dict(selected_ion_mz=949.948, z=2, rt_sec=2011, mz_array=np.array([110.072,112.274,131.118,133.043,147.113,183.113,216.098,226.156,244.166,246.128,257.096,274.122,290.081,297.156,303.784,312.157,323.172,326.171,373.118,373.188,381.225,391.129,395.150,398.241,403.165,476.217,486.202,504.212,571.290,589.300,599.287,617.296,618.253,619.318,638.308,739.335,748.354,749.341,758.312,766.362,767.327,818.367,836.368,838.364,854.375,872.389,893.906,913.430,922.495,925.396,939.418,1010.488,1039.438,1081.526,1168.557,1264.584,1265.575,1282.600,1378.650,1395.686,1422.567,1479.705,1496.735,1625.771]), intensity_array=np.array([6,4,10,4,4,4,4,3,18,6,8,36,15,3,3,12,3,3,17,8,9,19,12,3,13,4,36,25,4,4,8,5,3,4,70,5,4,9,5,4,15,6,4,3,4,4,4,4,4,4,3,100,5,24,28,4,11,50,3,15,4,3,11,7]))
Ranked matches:
  IC[+57.0215]ETINSAPFQPC[+57.0215]HPK	99%
Formula: C82H127N23O25S2
Monoisotopic mass: 1897.8815 Da
Intensity explained: 84%
Residues the ladder does not order: I1-C2, P12-C13
Peak identities:
m/z 1010.488: y8
m/z 638.308: y5
m/z 1282.600: y11
m/z 486.202: b4-18
m/z 274.122: b2
m/z 1168.557: y10
m/z 504.212: b4
m/z 1081.526: y9
m/z 391.129: internal C[+57.0215]ET
m/z 244.166: y2
m/z 373.118: internal C[+57.0215]ET-18
m/z 1395.686: y12
m/z 767.327: internal PFQPC[+57.0215]H
m/z 290.081: internal C[+57.0215]E
m/z 403.165: b3
m/z 395.150: internal PC[+57.0215]H
m/z 1265.575: y11-17
m/z 1496.735: y13
m/z 749.341: y6-17
m/z 381.225: y3
m/z 599.287: b5-18
m/z 373.188: internal PFQ
m/z 1625.771: y14
m/z 818.367: b7
m/z 246.128: a2
m/z 110.072: H immonium
m/z 617.296: b5
m/z 476.217: a4
m/z 133.043: C(cam) immonium
m/z 872.389: b8-17
m/z 913.430: y7
m/z 589.300: a5
m/z 1264.584: y11-18
m/z 766.362: y6
m/z 147.113: y1
m/z 226.156: y2-18
m/z 1479.705: y13-17
m/z 1378.650: y12-17

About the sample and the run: The sample was taken from Actinia fragacea. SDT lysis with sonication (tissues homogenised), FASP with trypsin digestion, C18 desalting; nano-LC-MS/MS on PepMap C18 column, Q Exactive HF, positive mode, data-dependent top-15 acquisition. Experimental condition: extract: SDT buffer protein extract, trypsin digest. The peptides result from digestion with trypsin. Spectra from Q Exactive HF, fragmentation method HCD.